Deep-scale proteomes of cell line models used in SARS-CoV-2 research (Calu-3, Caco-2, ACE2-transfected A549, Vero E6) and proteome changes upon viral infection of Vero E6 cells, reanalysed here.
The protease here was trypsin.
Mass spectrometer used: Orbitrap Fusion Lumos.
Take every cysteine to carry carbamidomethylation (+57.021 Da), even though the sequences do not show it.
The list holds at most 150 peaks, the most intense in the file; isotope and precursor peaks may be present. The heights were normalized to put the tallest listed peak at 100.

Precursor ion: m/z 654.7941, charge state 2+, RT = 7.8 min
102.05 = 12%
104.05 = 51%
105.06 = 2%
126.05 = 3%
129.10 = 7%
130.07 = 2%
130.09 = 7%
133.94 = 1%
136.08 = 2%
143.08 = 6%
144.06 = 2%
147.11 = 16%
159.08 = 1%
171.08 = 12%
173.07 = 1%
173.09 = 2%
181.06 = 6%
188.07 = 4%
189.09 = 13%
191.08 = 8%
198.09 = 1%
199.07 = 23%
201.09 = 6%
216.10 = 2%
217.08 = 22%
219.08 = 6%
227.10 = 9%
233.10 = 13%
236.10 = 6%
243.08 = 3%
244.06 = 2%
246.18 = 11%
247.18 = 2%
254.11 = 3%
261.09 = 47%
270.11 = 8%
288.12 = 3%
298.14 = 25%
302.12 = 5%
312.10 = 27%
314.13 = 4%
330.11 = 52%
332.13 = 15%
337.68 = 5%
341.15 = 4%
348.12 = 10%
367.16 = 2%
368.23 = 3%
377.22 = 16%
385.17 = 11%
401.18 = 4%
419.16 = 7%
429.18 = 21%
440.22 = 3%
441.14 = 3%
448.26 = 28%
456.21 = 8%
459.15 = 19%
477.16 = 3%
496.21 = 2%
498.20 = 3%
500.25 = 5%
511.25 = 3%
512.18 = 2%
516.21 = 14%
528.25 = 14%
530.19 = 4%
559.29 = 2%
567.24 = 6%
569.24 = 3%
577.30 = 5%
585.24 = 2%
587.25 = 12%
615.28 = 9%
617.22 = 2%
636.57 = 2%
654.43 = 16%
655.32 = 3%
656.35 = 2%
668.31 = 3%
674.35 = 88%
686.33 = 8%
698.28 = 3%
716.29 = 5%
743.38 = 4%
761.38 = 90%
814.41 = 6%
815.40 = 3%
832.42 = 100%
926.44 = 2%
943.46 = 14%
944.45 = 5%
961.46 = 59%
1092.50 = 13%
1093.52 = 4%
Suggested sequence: ESMEASPEAMVK - high
Calculated mass: 1307.5737 Da
Explained intensity: 80%
Cleavages seen: 10 of 11
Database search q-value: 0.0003
Residues the ladder does not order: E1-S2
Identified fragments: 147.11 [y1]; 246.18 [y2]; 377.22 [y3]; 448.26 [y4]; 577.30 [y5]; 674.35 [y6]; 337.68 [y6(2+)]; 761.38 [y7]; 832.42 [y8]; 961.46 [y9]; 1092.50 [y10]; 217.08 [b2]; 348.12 [b3]; 477.16 [b4]; 129.10 [y1-18]; 130.09 [y1-17]; 559.29 [y5-18]; 743.38 [y7-18]; 814.41 [y8-18]; 815.40 [y8-17]; 943.46 [y9-18]; 199.07 [b2-18]; 330.11 [b3-18]; 459.15 [b4-18]; 530.19 [b5-18]; 617.22 [b6-18]; 102.05 [a1]; 189.09 [a2]; 159.08 [internal-AS]; 173.09 [internal-EA-28]; 191.08 [internal-SM-28]; 201.09 [internal-EA]; 219.08 [internal-SM]; 227.10 [internal-PE]; 233.10 [internal-ME-28]; 243.08 [internal-ME-18]; 261.09 [internal-ME]; 270.11 [internal-EAS-18]; 288.12 [internal-EAS]; 298.14 [internal-PEA]; 314.13 [internal-SPE]; 332.13 [internal-MEA]; 385.17 [internal-EASP]; 419.16 [internal-SMEA]; 429.18 [internal-PEAM]; 528.25 [internal-PEAMV]; 104.05 [M immonium]; 105.06 [M immonium+i]; 247.18 [y2+i]